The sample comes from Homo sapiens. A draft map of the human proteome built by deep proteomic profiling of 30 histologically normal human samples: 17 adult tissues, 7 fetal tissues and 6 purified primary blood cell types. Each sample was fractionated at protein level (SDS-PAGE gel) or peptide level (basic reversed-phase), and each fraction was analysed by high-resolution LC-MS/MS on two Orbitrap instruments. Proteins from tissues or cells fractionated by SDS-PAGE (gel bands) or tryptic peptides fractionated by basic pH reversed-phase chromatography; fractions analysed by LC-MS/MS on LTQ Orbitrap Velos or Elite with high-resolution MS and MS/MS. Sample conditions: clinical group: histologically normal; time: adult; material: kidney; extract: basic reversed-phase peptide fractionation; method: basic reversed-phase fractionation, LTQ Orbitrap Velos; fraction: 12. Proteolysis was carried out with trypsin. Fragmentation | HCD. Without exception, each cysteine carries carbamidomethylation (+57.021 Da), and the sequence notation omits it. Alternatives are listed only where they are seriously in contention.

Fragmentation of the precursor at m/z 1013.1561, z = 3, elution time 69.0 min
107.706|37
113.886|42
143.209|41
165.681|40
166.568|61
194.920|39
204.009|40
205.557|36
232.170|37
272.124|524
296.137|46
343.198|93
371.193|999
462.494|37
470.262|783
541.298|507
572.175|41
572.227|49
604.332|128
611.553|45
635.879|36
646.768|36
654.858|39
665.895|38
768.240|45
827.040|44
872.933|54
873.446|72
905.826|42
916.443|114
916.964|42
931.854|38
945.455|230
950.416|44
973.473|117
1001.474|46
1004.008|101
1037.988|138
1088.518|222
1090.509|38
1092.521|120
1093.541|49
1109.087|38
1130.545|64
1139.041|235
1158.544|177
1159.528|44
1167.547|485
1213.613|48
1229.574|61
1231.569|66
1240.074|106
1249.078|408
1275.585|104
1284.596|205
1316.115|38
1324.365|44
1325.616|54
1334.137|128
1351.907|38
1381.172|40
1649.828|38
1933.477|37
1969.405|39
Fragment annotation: y5 (604.332) | y8 (945.455) | y10 (1229.574) | y15++ (872.933) | y16++ (916.443) | y18++ (1037.988) | y19++ (1088.518) | y20++ (1139.041) | y21++ (1167.547) | y22++ (1249.078) | y23++ (1284.596) | y24++ (1334.137) | b2 (272.124) | b3 (371.193) | b4 (470.262) | b5 (541.298) | b10 (1092.521) | b18++ (973.473) | y21-H2O++ (1158.544) | y22-H2O++ (1240.074) | y24-NH3++ (1325.616) | b12-H2O (1275.585) | a3 (343.198)
Likeliest peptide: [Carbamyl]-DLVVAYGTTENSPVTFAHFPEDTVEQK, 99%
Modified residues: carbamylation on the N-terminus
Bonds covered: 15 of 26
Organism: Homo sapiens
Neutral mass: 3036.446 Da
Stretches of unproven order: D1-L2, P13-A17, P20-D22, T23-K27